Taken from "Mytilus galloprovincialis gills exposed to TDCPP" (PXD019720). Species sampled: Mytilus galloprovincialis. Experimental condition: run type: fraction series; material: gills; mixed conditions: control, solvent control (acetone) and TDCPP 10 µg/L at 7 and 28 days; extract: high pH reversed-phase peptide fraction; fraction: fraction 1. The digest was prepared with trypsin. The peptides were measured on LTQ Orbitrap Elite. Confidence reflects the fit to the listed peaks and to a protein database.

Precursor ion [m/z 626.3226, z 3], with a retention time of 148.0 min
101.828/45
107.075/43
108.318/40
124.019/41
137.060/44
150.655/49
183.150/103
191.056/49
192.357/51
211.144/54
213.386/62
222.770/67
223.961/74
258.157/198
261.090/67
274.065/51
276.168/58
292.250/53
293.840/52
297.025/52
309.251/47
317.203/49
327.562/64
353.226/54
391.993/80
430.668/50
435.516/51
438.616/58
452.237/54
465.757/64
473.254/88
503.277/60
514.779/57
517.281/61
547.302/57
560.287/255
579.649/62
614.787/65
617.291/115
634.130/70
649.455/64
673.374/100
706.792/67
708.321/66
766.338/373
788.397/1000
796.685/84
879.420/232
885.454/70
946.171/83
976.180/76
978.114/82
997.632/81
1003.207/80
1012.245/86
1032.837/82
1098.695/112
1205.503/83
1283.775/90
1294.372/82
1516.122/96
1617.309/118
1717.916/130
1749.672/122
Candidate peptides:
* [+229.1629]-DQSLDPLIMETETR, probability 99%
Molecular formula: C76[13C]4H134N19[15N]O29S; Precursor mass error: +0.5 ppm; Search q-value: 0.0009; Neutral mass: 1875.946 Da; Order not fixed by the main ion series: D1-Q2, M9-E12, T13-R14
Explained peaks:
- b5, 788.397
- y6, 766.338
- b3, 560.287
- y7, 879.420
- y2-H2O, 258.157
- y5-H2O, 617.291
- internal PL-CO, 183.150
- b4, 673.374
- b2, 473.254
- b6, 885.454
- internal ME, 261.090
- y2, 276.168
- internal PL, 211.144
- a1, 317.203